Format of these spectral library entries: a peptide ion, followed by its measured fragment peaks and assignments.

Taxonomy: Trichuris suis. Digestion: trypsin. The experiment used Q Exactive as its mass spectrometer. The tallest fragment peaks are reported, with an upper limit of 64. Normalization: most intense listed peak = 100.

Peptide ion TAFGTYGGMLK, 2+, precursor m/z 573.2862
84.0451 | 6; 84.0814 | 10 [imm. K-NH3]; 86.0970 | 14 [imm. L/I];
100.0764 | 2; 101.0714 | 16; 103.0548 | 2;
104.0532 | 3 [imm. M]; 110.0716 | 2; 120.0811 | 100 [imm. F];
127.0866 | 2; 129.1025 | 11 [y(1)-H2O]; 130.0865 | 5 [y(1)-NH3];
136.0757 | 5 [imm. Y]; 145.0973 | 94 [a(2)]; 147.1130 | 12 [y(1)];
173.0922 | 46 [b(2)]; 177.1026 | 5 [int FG-CO]; 191.1179 | 7 [int AF-CO];
205.0975 | 9 [int FG]; 209.0222 | 5; 219.1129 | 4 [int AF];
237.1244 | 2; 242.1865 | 2 [y(2)-H2O]; 246.0903 | 5 [int GGM];
260.1970 | 9 [y(2)]; 275.1394 | 2; 276.1343 | 2 [int AFG];
278.1136 | 3 [int YGG]; 288.1379 | 4; 295.1398 | 2;
302.1503 | 3 [b(3)-H2O]; 304.1307 | 2; 306.1447 | 5 [int FGT];
331.1781 | 2; 333.1552 | 3; 359.1731 | 4 [b(4)-H2O];
376.1955 | 3 [y(7)-H2O^2]; 391.2392 | 4 [y(3)]; 404.7058 | 8 [y(8)-H2O^2];
409.1554 | 3 [int YGGM]; 434.2015 | 2; 448.2597 | 7 [y(4)];
473.2184 | 2; 478.2367 | 4; 491.2245 | 3;
494.2388 | 2; 505.2793 | 24 [y(5)]; 549.2114 | 6;
565.2438 | 2; 567.2242 | 2; 587.2986 | 2;
601.2927 | 4; 638.2894 | 3; 645.3583 | 2;
662.2993 | 5; 668.3443 | 21 [y(6)]; 669.3609 | 5;
696.2807 | 6; 769.3925 | 14 [y(7)]; 808.4033 | 9 [y(8)-H2O];
809.3886 | 5 [y(8)-NH3]; 826.4116 | 40 [y(8)]; 955.4709 | 3 [y(9)-H2O];
973.4818 | 22 [y(9)]
P(correct): 0.99

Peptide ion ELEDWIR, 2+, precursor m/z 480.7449
69.0705 | 4; 70.0658 | 36; 72.0815 | 12;
74.0607 | 3; 84.0449 | 18 [imm. E-H2O]; 84.0814 | 15;
86.0970 | 100 [imm. L/I]; 88.0400 | 3 [imm. D]; 102.0554 | 39 [a(1)];
104.0533 | 3; 110.0716 | 20; 112.0872 | 2 [imm. R-NH3];
120.0811 | 24; 129.0656 | 6; 129.1025 | 24;
130.0655 | 4; 130.0869 | 5; 132.0809 | 2;
136.0757 | 13; 141.0658 | 5; 141.1031 | 4;
143.1184 | 3; 147.1129 | 10; 158.0931 | 4 [y(1)-NH3];
159.0917 | 30 [imm. W]; 165.1025 | 8; 173.1290 | 4;
175.1191 | 50 [y(1)]; 193.0973 | 14; 197.1285 | 63;
199.0723 | 2; 199.1072 | 5; 200.1400 | 5;
201.1241 | 3; 209.1415 | 4; 213.1057 | 44;
215.1392 | 43 [a(2)]; 225.1235 | 14 [b(2)-H2O]; 226.1548 | 6;
227.0658 | 5 [int ED-H2O]; 235.1193 | 3; 237.1354 | 3;
241.1003 | 15; 243.1334 | 5 [b(2)]; 244.1655 | 32;
245.0775 | 5 [int ED]; 271.1761 | 7 [y(2)-NH3]; 274.1193 | 3 [int DW-CO];
277.1181 | 4; 288.2030 | 28 [y(2)]; 302.1130 | 4 [int DW];
346.1386 | 9; 364.1504 | 7; 388.1722 | 4;
395.1371 | 3; 413.1446 | 4 [int EDW-H2O]; 431.1573 | 3 [int EDW];
474.2824 | 42 [y(3)]; 488.3217 | 3; 586.2424 | 3;
589.3096 | 34 [y(4)]; 700.3413 | 12 [y(5)-H2O]; 718.3511 | 27 [y(5)];
720.3956 | 5
P(correct): 0.99